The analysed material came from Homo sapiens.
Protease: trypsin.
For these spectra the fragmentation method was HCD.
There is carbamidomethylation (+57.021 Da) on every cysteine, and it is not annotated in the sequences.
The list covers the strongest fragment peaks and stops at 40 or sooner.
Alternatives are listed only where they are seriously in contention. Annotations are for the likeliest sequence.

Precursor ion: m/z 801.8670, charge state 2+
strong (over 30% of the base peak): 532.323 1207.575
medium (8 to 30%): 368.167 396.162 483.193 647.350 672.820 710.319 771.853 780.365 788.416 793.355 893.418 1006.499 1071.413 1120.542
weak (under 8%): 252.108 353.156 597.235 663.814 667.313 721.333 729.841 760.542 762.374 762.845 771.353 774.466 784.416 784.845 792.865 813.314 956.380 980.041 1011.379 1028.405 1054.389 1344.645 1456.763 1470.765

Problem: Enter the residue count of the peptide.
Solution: A total of 13 residues.

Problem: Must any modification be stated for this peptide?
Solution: Yes. To report: carbamylation on the N-terminus.

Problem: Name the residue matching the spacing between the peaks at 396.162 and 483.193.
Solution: The observed gap, 87.031, agrees with the residue mass of serine (S), 87.032.

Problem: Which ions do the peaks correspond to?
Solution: internal NH = 252.11; a3 = 368.17; b3 = 396.16; b4 = 483.19; y4 = 532.32; b5 = 597.24; y5 = 647.35; y11-H2O 2+ = 663.81; y11 2+ = 672.82; b6 = 710.32; y12-NH3 2+ = 721.33; y12 2+ = 729.84; y6 = 762.37; precursor-H2O 2+ = 792.87; precursor-NH3 2+ = 793.36; y7 = 893.42; b8 = 956.38; y8 = 1006.50; b9-NH3 = 1054.39; b9 = 1071.41; y9 = 1120.54; y10 = 1207.58; y11 = 1344.65

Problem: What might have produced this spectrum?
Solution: {"[Carbamyl]-TNHSNIMDDPFIR": "almost certain"}

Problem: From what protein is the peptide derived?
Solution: COP9 signalosome complex subunit 2 (COPS2, P61201), residues 332 to 344.